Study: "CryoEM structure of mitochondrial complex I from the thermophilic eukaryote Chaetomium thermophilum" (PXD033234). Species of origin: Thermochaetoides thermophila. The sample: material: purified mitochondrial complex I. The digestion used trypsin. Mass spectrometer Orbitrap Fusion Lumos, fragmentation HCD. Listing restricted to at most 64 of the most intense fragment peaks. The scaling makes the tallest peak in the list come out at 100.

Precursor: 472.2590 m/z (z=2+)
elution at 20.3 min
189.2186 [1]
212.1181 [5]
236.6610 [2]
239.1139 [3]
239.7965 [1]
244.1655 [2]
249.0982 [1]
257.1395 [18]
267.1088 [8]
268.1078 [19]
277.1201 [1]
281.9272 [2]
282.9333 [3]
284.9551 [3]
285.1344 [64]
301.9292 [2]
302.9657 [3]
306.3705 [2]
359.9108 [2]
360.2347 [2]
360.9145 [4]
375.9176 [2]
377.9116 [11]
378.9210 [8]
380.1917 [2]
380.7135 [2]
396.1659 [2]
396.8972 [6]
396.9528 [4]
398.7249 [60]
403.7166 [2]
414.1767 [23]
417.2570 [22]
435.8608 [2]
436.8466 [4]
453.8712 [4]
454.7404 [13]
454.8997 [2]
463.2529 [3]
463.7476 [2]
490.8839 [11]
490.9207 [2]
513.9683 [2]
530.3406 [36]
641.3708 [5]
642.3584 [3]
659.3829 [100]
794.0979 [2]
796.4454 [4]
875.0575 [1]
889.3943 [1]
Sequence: FHEIGGKR
Confidence in the match: 99%
Also possible: none
Chemical formula: C42H66N14O11
Calculated monoisotopic mass: 942.5035 Da
Precursor error: -0.1 ppm
Cleavages seen: 5 of 7
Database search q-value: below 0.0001
From protein: NADH-ubiquinone oxidoreductase 78 kDa subunit, mitochondrial (CTHT_0005960, G0RYA1)
Location: 163-170
Order not shown by the fragments: G6-R8
Fragment annotation:
internal HE-CO 239.1139
internal HE-H2O 249.0982
a2 257.1395
internal HE 267.1088
b2 285.1344
y3 360.2347
internal HEI 380.1917
b3-H2O 396.1659
y7++ 398.7249
b3 414.1767
y4 417.2570
parent-H2O++ 463.2529
parent-NH3++ 463.7476
y5 530.3406
y6-H2O 641.3708
y6-NH3 642.3584
y6 659.3829
y7 796.4454